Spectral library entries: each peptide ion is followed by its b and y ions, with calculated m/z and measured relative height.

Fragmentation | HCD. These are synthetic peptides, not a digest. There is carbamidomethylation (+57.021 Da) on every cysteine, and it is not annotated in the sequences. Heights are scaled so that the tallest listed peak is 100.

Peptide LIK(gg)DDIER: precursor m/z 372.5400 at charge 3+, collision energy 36
175.119 <92> (y(1))
227.175 <4> (b(2))
304.162 <75> (y(2))
417.246 <69> (y(3))
532.273 <59> (y(4))
647.299 <100> (y(5))
889.437 <11> (y(6))

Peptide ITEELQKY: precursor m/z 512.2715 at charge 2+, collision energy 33
182.081 <27> (y(1))
215.139 <50> (b(2))
310.176 <73> (y(2))
344.182 <5> (b(3))
438.235 <23> (y(3))
473.224 <35> (b(4))
551.319 <24> (y(4))
586.308 <9> (b(5))
680.361 <35> (y(5))
714.367 <2> (b(6))
809.404 <65> (y(6))
910.452 <100> (y(7))

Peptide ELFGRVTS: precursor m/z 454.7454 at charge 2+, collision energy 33
106.050 <10> (y(1))
207.098 <7> (y(2))
243.134 <7> (b(2))
333.682 <7> (y(6)++)
462.267 <4> (y(4))
519.289 <67> (y(5))
603.325 <2> (b(5))
666.357 <100> (y(6))
779.441 <3> (y(7))

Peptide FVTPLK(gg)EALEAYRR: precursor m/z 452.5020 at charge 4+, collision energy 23
175.119 <1> (y(1))
247.144 <16> (b(2))
283.164 <2> (y(4)++)
347.685 <1> (y(5)++)
348.192 <7> (b(3))
400.737 <3> (b(6)++)
404.227 <7> (y(6)++)
417.226 <8> (y(9)+++)
439.746 <15> (y(7)++)
454.921 <3> (y(10)+++)
487.272 <33> (y(11)+++)
504.267 <36> (y(8)++)
520.955 <100> (y(12)+++)
553.977 <7> (y(13)+++)
558.329 <4> (b(5))
565.320 <4> (y(4))
625.336 <8> (y(9)++)
681.878 <3> (y(10)++)
730.404 <7> (y(11)++)

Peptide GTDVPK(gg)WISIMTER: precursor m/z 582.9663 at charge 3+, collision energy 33
159.076 <7> (b(2))
175.119 <11> (y(1))
268.628 <1> (y(4)++)
274.103 <27> (b(3))
304.162 <3> (y(2))
373.172 <8> (b(4))
405.209 <17> (y(3))
536.250 <49> (y(4))
649.334 <23> (y(5))
687.864 <100> (y(10)++)
712.362 <4> (b(6))
736.366 <94> (y(6))
849.450 <20> (y(7))
898.442 <13> (b(7))
1011.526 <2> (b(8))
1035.529 <25> (y(8))
1098.558 <1> (b(9))
1277.667 <3> (y(9))
1374.720 <1> (y(10))

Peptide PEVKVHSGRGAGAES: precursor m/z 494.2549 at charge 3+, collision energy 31
106.050 <72> (y(1))
227.103 <48> (b(2))
235.092 <4> (y(2))
326.171 <19> (b(3))
345.700 <22> (b(6)++)
389.216 <6> (b(7)++)
454.266 <9> (b(4))
464.715 <13> (y(10)++)
495.778 <2> (b(9)++)
514.249 <6> (y(11)++)
553.334 <11> (b(5))
559.807 <4> (b(11)++)
578.297 <15> (y(12)++)
588.318 <19> (b(12)++)
623.836 <94> (b(13)++)
627.831 <50> (y(13)++)
688.357 <100> (b(14)++)
690.393 <4> (b(6))
692.352 <44> (y(14)++)
704.332 <11> (y(8))
791.364 <28> (y(9))
928.423 <11> (y(10))
1027.492 <6> (y(11))

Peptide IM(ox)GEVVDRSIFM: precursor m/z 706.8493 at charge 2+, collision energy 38
150.058 <20> (y(1))
261.127 <36> (b(2))
297.127 <31> (y(2))
318.148 <14> (b(3))
447.191 <10> (b(4))
458.731 <2> (b(8)++)
502.247 <6> (b(9)++)
546.259 <2> (b(5))
558.790 <1> (b(10)++)
653.344 <33> (y(5))
768.371 <23> (y(6))
867.439 <42> (y(7))
916.456 <1> (b(8))
966.508 <47> (y(8))
1003.488 <18> (b(9))
1095.550 <11> (y(9))
1116.572 <4> (b(10))
1152.572 <100> (y(10))
1263.640 <2> (b(11))
1299.607 <6> (y(11))